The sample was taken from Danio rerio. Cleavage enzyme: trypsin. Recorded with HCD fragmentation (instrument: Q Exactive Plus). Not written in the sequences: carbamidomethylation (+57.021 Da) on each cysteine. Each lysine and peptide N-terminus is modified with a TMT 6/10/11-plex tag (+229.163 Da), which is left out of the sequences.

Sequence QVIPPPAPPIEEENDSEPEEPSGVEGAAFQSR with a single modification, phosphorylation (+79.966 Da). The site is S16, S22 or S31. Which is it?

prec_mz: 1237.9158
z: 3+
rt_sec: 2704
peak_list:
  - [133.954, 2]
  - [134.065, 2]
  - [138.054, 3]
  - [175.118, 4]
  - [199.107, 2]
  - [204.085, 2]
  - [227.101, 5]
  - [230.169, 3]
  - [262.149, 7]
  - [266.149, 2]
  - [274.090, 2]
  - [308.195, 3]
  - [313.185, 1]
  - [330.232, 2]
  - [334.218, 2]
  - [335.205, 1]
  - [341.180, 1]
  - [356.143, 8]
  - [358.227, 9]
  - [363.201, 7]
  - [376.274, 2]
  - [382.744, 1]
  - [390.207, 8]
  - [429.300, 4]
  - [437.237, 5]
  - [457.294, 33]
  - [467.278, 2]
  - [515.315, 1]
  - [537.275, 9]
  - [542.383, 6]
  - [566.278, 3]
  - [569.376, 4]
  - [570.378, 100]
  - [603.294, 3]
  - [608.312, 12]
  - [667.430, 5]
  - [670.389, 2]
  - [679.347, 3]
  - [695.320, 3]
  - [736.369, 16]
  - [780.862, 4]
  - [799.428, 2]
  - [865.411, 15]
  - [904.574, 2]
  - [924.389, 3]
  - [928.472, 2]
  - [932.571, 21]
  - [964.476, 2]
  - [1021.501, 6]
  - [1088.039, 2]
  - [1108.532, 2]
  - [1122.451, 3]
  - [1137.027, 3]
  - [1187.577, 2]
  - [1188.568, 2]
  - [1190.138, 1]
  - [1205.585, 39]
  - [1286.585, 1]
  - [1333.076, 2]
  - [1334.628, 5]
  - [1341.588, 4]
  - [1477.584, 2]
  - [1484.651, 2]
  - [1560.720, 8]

For y12 at 1205.585, y13 at 1334.628 and y15 at 1560.720, S16 gives a match and placement on S22 gives none. y7 at 736.369, y8 at 865.411 and y12 at 1205.585 can be explained by S16 but not by S31. Localized to S16: QVIPPPAPPIEEENDS[Phospho]EPEEPSGVEGAAFQSR.

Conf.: near certain, 99%
Annotation: 175.118 -> y1, 199.107 -> internal-EP-CO, 227.101 -> internal-EP, 230.169 -> intact tag, 262.149 -> y2, 266.149 -> internal-PPA, 308.195 -> internal-IPP, 330.232 -> a1, 341.180 -> internal-PSGV, 356.143 -> internal-EPE, 358.227 -> b1, 363.201 -> internal-PPPA, 390.207 -> y3, 429.300 -> a2, 437.237 -> internal-PPIE, 457.294 -> b2, 537.275 -> y4, 542.383 -> a3, 566.278 -> internal-PPIEE, 570.378 -> b3, 603.294 -> y12^2, 608.312 -> y5, 667.430 -> b4, 679.347 -> y6, 695.320 -> internal-PPIEEE, 736.369 -> y7, 780.862 -> y15^2, 865.411 -> y8, 904.574 -> a7, 932.571 -> b7, 964.476 -> y9, 1021.501 -> y10, 1108.532 -> y11, 1187.577 -> y12-H2O, 1188.568 -> y12-NH3, 1205.585 -> y12, 1334.628 -> y13, 1341.588 -> y25-H3PO4^2, 1560.720 -> y15